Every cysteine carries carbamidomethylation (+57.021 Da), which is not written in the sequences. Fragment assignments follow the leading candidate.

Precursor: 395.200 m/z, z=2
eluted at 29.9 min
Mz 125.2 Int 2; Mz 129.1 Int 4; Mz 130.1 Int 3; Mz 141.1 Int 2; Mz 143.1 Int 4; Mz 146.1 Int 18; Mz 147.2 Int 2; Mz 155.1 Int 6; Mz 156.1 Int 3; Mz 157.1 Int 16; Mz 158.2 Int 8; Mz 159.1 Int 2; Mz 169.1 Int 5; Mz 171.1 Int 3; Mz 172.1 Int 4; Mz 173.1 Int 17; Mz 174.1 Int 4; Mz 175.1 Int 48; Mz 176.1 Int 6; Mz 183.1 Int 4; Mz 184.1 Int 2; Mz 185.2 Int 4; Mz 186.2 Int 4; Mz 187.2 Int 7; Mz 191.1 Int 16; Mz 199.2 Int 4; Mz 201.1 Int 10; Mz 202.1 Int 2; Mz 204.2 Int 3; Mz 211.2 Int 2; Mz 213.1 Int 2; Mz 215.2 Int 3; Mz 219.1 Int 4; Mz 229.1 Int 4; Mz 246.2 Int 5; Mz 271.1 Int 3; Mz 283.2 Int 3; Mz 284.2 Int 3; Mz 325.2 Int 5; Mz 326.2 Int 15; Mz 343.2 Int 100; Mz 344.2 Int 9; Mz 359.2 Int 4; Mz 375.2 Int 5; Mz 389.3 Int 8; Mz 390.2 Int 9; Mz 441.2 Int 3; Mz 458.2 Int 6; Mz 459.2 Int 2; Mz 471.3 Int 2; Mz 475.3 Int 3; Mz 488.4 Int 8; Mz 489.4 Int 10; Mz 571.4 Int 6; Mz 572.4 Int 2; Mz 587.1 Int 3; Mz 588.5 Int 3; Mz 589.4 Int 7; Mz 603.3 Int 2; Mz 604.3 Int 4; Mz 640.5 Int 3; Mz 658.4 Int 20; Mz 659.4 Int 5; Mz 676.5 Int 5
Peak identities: 157.1 y1-18 | 175.1 y1 | 191.1 a2 | 201.1 b2-18 | 219.1 b2 | 229.1 y2-17 | 246.2 y2 | 325.2 y3-18 | 326.2 y3-17 | 343.2 y3 | 441.2 y4-17 | 458.2 y4 | 459.2 y4 iso1 | 571.4 y5 | 572.4 y5 iso1 | 658.4 y6 | 659.4 y6 iso1
Possible sequences:
* MSLDPAR (firm)
Mods: none
Calculated monoisotopic mass: 788.3851 Da
Matched intensity: 54%
Bond coverage: 6 of 6
Source protein: GMP reductase (guaB1, A0QYE8)
Organism: Mycolicibacterium smegmatis
Measured neutral mass: 788.385 Da

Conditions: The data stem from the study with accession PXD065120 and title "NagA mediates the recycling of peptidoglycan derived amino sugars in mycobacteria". In terms of species, the sample is from Mycolicibacterium smegmatis. Experimental condition: material: whole cells; medium: Middlebrook 7H9; time: mid-exponential phase (OD600 0.8); genotype: wild type. Enzyme: trypsin. MS used: Orbitrap Fusion. Low-resolution MS/MS; allow 0.5 m/z on fragment masses.